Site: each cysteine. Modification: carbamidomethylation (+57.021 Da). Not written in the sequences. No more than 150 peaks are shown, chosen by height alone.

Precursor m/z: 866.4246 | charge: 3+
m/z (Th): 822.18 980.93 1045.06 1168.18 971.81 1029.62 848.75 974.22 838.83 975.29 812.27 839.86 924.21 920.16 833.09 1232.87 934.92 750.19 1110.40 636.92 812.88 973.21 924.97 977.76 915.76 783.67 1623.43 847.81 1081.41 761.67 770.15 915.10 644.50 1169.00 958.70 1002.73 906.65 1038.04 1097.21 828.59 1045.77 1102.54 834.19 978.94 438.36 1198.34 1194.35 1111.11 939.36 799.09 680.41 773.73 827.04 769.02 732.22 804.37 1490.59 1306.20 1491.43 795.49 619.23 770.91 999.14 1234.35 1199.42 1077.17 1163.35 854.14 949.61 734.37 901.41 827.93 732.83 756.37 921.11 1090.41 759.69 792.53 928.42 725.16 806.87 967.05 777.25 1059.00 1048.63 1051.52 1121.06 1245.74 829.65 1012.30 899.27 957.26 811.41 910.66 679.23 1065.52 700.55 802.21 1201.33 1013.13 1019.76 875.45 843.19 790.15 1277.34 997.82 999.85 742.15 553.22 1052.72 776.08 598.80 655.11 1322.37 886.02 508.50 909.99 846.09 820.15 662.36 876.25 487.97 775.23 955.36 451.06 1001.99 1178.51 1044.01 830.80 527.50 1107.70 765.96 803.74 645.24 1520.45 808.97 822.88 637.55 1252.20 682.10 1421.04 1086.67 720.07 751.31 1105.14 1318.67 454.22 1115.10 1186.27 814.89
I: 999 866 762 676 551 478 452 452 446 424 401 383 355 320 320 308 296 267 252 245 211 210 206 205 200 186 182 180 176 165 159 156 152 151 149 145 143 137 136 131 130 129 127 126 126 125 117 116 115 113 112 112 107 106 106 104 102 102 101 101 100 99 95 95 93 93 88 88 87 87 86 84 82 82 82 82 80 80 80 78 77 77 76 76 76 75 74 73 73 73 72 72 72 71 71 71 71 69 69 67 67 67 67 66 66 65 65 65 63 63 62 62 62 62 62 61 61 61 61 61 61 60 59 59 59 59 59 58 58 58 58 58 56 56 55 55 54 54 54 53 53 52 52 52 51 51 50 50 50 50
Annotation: 636.92 is y5+, 750.19 is y6+ +L, 920.16 is y8+ +AV, 1198.34 is y10+ +FM, 1623.43 is y14+, 812.27 is y14++, 1097.21 is y20++, 974.22 is b9+, 773.73 is b14++, 924.21 is b17++ +MAV, 980.93 is b18++ +L, 1045.06 is b19++ +K, 1110.40 is b20++ +M, 1168.18 is b21++ +D, 1232.87 is b22++ +E, 822.18 is b22+++, 957.26 is b9-NH3+, 971.81 is b18-H2O++, 751.31 is y6+ isotope, 921.11 is y8+ isotope
Possible sequences:
1. M(+15.99)KQVGSVEVPQEAFMAVLKMDED (very strong)
Calculated monoisotopic mass: 2596.2223 Da | Mass error: +11.4 ppm | Explained intensity: 34% | Cleavages seen: 11 of 22 | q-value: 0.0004 | Species: Trichococcus patagoniensis

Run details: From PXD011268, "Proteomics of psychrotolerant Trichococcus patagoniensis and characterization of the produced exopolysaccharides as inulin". Sample from Trichococcus patagoniensis. Experimental condition: strain: DSM 18806T; material: cells; treatment: growth at 0 °C; extract: French press lysate, in-gel tryptic digest; fraction: gel slice b. Peptides were produced with trypsin as the protease. These are CID spectra acquired on LTQ Orbitrap. Low-resolution MS/MS; allow 0.5 m/z on fragment masses.